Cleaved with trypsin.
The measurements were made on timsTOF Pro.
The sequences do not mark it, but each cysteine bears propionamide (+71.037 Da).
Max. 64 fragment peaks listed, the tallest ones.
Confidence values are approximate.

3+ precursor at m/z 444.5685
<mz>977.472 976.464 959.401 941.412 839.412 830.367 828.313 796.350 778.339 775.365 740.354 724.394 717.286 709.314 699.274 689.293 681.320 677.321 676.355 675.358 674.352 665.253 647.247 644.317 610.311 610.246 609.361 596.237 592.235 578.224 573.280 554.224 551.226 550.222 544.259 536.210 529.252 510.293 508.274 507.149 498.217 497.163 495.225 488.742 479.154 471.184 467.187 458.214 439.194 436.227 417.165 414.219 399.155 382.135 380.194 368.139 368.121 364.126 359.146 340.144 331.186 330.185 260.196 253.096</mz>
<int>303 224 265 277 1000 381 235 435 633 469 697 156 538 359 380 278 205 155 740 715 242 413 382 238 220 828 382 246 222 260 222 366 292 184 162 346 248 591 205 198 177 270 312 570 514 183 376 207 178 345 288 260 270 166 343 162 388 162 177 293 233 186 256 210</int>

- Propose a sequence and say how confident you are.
  ILEHDDVSYLK (firm)

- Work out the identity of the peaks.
  839.41 → y7
510.29 → y4
488.74 → y8^2
609.36 → y5
260.20 → y2
976.46 → y8
544.26 → y9-H2O^2
724.39 → y6

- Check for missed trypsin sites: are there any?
  There are none.